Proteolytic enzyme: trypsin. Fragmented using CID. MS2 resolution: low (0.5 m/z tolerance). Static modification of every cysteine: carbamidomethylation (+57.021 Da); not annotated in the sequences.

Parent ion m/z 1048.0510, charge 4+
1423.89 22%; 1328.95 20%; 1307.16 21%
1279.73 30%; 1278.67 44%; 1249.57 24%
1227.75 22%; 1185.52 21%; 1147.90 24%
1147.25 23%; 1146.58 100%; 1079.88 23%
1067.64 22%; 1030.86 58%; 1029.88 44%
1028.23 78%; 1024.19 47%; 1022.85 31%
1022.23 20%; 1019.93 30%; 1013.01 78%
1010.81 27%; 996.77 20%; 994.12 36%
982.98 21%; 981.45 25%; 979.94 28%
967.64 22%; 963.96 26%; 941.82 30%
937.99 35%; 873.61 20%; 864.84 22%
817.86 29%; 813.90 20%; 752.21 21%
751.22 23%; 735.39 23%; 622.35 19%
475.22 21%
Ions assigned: [(475.22, "y4"), (751.22, "y6 +FE"), (937.99, "y17++"), (981.45, "y18++ +S"), (1278.67, "b24++"), (622.35, "b7-H2O"), (735.39, "b8-H2O"), (967.64, "b19-H2O++")]
Proposed sequence: AVAALLTIPEAEKSPLMSEFQSQISSNPELAAIFESIQK via the M+1 peak
P(correct): 55%
Measured neutral mass: 4188.175 Da (M+1 peak)